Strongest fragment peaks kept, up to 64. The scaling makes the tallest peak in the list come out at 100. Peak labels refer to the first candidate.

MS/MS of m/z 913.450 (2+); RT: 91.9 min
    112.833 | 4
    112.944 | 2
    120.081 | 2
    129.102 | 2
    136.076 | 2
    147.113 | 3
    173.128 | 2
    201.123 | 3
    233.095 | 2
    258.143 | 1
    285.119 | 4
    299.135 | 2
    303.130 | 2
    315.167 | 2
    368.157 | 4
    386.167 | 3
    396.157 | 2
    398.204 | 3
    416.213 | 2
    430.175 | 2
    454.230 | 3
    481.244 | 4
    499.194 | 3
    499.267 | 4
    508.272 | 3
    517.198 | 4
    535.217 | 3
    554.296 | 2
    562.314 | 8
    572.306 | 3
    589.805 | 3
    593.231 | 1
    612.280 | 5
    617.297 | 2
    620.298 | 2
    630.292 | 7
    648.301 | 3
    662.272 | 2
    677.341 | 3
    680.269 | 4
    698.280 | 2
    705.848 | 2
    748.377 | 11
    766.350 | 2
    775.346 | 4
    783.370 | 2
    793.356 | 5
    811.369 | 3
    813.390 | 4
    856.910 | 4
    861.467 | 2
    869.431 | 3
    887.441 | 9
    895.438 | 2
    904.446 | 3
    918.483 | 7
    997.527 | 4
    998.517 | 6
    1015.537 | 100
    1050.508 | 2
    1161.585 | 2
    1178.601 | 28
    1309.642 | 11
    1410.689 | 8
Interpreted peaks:
y_1-H2O 129.102
immonium Y 136.076
y_1 147.113
a_2 173.128
b_2 201.123
int TM 233.095
b_3 258.143
int SGGT 303.130
b_4 315.167
int TMY 396.157
b_5-H2O 398.204
b_5 416.213
int PGIAD 454.230
y_9-H2O^2+ 499.267
y_9^2+ 508.272
y_4 562.314
y_10^2+ 589.805
b_7-H2O 630.292
b_7 648.301
y_5 677.341
y_12^2+ 705.848
y_6 748.377
a_8 783.370
b_8-H2O 793.356
b_8 811.369
y_15^2+ 813.390
y_16^2+ 856.910
y_7 861.467
precursor-H2O^2+ 904.446
y_8 918.483
y_9-H2O 997.527
y_9-NH3 998.517
y_9 1015.537
y_10 1178.601
y_11 1309.642
y_12 1410.689
Possible sequences:
- LSGGTTMYPGIADRMQK | 50%
- LSGGTTMYPGLADRMQK | 50%
Leucine and isoleucine cannot be told apart here.

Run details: Species sampled: Mus musculus. Experimental condition: strain: C57BL/10J; extract: SDS lysate, MED FASP LysC and trypsin digest. The proteins underwent trypsin digestion. Which instrument and fragmentation? Q Exactive HF and HCD.